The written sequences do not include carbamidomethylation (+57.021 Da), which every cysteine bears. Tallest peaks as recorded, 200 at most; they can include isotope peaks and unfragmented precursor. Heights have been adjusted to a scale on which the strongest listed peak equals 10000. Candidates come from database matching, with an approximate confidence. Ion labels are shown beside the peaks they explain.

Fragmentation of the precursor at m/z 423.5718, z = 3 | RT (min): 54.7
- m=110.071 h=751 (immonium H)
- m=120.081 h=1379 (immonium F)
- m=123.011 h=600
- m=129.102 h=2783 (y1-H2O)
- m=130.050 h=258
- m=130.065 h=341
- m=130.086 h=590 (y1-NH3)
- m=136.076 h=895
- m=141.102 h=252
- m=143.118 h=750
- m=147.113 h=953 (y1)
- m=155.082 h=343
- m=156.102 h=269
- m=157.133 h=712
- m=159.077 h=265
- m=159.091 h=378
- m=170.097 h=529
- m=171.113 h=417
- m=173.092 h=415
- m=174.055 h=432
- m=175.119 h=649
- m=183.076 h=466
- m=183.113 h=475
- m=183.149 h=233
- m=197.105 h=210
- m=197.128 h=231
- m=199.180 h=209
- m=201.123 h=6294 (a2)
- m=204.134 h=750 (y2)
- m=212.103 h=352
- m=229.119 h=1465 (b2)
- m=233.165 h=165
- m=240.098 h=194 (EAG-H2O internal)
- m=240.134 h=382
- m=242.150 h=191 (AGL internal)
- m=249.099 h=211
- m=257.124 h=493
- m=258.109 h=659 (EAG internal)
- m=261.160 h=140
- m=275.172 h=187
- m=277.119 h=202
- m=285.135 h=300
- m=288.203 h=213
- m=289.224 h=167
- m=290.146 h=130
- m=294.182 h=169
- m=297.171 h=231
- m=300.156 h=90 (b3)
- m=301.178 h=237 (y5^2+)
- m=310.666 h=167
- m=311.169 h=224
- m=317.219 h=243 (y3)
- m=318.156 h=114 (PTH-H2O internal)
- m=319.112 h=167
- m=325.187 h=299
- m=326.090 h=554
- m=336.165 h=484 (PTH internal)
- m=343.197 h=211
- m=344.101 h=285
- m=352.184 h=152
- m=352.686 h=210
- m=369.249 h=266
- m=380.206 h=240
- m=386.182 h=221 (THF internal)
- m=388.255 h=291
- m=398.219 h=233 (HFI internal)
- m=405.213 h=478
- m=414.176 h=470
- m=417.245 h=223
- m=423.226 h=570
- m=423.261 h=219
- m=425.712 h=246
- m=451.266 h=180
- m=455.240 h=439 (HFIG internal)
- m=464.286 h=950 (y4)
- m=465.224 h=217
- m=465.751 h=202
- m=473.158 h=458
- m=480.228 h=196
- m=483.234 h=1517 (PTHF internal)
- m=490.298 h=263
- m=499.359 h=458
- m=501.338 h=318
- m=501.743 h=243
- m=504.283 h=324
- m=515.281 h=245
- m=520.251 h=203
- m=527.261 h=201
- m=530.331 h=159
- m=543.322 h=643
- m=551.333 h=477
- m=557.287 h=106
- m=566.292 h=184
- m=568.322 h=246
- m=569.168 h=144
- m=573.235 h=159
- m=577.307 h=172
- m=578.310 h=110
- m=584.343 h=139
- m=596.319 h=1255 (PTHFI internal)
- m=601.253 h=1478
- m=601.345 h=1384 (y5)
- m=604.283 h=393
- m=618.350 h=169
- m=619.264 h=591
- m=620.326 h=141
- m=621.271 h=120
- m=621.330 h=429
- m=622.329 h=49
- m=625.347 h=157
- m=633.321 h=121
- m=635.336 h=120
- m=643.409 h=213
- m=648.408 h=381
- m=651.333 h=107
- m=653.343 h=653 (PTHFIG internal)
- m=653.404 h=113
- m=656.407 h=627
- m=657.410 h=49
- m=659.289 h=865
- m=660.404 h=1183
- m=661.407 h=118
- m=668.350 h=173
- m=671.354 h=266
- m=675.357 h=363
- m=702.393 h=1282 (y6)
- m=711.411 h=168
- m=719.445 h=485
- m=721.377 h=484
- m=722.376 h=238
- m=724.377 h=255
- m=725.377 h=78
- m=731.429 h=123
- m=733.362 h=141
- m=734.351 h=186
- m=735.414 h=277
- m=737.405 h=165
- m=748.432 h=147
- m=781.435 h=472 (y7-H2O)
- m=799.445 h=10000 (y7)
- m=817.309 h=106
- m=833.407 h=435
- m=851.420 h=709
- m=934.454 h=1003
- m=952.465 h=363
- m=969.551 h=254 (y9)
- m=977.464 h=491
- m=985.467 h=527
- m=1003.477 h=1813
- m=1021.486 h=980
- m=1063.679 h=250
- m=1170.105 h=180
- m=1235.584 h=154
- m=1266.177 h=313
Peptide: VEAGLPTHFIGK (prob. 0.99)
Modified residues: none
Monoisotopic mass: 1267.6925 Da
Bond coverage: 9 of 11
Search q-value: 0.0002
Observed mass: 1267.694 Da
Specificity: one end was not made by the enzyme
Residues the ladder does not order: V1-E2, G4-L5

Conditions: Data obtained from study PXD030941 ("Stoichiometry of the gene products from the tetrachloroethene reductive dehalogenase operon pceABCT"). Protein digestion was performed with trypsin. Tandem mass spectra were obtained on Orbitrap Exploris 480.